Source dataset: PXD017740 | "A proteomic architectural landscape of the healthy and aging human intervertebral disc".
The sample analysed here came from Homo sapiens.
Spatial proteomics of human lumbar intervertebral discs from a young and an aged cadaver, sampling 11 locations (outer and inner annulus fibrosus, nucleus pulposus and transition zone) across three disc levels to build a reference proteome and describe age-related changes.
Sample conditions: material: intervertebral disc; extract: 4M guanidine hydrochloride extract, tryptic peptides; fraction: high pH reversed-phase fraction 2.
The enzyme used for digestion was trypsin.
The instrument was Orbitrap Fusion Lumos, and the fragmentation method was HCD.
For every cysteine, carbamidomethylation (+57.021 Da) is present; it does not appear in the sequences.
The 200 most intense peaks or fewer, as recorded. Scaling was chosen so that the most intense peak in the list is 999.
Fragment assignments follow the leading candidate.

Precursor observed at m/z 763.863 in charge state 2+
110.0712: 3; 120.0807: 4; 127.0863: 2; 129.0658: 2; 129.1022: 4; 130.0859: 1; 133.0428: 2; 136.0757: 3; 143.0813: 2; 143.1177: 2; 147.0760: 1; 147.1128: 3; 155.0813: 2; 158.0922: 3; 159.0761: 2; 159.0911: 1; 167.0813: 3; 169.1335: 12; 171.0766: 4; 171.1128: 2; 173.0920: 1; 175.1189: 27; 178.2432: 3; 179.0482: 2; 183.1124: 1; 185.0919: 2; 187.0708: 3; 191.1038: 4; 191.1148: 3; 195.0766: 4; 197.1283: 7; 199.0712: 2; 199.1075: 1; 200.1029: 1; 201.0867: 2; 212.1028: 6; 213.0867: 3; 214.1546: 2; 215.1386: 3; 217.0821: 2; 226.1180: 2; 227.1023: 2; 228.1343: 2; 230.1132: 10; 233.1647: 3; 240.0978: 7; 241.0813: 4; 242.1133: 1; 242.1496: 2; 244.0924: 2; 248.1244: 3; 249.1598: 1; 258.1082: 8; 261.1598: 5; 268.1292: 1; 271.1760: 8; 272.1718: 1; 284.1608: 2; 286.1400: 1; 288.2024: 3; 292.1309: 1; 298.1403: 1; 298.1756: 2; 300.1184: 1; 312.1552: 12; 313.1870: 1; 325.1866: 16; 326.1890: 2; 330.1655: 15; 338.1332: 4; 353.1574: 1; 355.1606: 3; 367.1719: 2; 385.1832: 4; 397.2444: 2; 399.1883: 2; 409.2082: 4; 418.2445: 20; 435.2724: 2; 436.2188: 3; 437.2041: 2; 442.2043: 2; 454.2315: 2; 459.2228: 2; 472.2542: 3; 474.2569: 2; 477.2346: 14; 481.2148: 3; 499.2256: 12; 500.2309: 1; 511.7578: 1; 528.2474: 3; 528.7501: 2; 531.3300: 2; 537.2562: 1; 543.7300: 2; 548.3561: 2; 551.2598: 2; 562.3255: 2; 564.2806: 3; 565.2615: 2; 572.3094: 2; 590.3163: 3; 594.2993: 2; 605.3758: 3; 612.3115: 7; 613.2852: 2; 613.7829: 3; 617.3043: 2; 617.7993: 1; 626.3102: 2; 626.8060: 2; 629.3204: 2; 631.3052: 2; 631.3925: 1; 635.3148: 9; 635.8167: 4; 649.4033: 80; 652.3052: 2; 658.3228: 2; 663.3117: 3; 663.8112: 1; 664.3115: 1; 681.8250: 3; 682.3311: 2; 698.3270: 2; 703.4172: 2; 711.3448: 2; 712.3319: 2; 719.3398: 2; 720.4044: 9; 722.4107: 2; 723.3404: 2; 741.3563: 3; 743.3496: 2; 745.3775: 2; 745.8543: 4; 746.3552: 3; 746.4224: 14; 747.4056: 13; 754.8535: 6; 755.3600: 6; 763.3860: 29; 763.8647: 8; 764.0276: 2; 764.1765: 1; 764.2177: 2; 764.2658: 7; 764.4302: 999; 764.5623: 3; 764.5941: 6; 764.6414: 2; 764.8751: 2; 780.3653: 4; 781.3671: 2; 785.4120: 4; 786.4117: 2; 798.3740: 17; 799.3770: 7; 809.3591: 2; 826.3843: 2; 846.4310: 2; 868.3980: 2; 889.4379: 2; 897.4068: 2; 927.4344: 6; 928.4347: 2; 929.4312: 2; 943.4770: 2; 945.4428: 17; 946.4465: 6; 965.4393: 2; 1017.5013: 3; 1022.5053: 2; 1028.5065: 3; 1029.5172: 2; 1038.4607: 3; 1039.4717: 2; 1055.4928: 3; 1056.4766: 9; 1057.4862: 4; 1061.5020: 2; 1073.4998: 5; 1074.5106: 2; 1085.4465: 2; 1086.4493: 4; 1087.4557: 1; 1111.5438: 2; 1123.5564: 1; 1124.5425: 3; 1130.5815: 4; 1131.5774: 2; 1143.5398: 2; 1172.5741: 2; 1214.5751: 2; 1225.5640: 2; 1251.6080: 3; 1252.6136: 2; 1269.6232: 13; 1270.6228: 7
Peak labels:
immonium H: 110.0712
immonium F: 120.0807
y1-H2O+: 129.0658
y1+: 147.0760
IGG internal: 228.1343
a2+: 230.1132
b2-H2O+: 240.0978
b2-NH3+: 241.0813
y2+: 248.1244
b2+: 258.1082
PVQ internal: 325.1866
PVQ internal 13C: 326.1890
b3-NH3+: 338.1332
GGHT internal: 353.1574
b3+: 355.1606
y3-H2O+: 367.1719
y3+: 385.1832
b4-H2O+: 436.2188
b4-NH3+: 437.2041
y4+: 442.2043
b4+: 454.2315
PVQF internal: 472.2542
y5-H2O+: 481.2148
y5+: 499.2256
y5+ 13C: 500.2309
y10-H2O++: 528.2474
y10-H2O++ 13C: 528.7501
y10++: 537.2562
b5-H2O+: 564.2806
b5-NH3+: 565.2615
y6-H2O+: 594.2993
y6+: 612.3115
y12-H2O++: 626.3102
y12-NH3++: 626.8060
b12-H2O++: 631.3052
y12++: 635.3148
y12++ 13C: 635.8167
PVQFGE internal: 658.3228
b13-H2O++: 681.8250
b13-H2O++ 13C: 682.3311
b6-H2O+: 711.3448
b6-NH3+: 712.3319
y7-H2O+: 723.3404
y7+: 741.3563
precursor-H2O++: 754.8535
precursor-H2O++ 13C: 755.3600
precursor++: 763.8647
y8-H2O+: 780.3653
y8-H2O+ 13C: 781.3671
y8+: 798.3740
y8+ 13C: 799.3770
b8-H2O+: 897.4068
y9-H2O+: 927.4344
y9-H2O+ 13C: 928.4347
y9-H2O+ 13C2: 929.4312
y9+: 945.4428
y9+ 13C: 946.4465
b9+: 1028.5065
b9+ 13C: 1029.5172
y10-H2O+: 1055.4928
y10-NH3+: 1056.4766
y10-NH3+ 13C: 1057.4862
y10+: 1073.4998
y10+ 13C: 1074.5106
b11-H2O+: 1124.5425
y11+: 1172.5741
y12-H2O+: 1251.6080
y12-H2O+ 13C: 1252.6136
y12+: 1269.6232
y12+ 13C: 1270.6228
Sequence: QEPVQFGEIGGHTQ
Confidence: very strong, 99%
Modifications: none
Monoisotopic mass: 1525.7161 Da
Matched intensity: 17%
Cleavages seen: 12 of 13
From protein: Target of Nesh-SH3 (ABI3BP, Q7Z7G0)
Residues: 1038-1051
Protein's organism: Homo sapiens
Precursor neutral mass: 1525.711 Da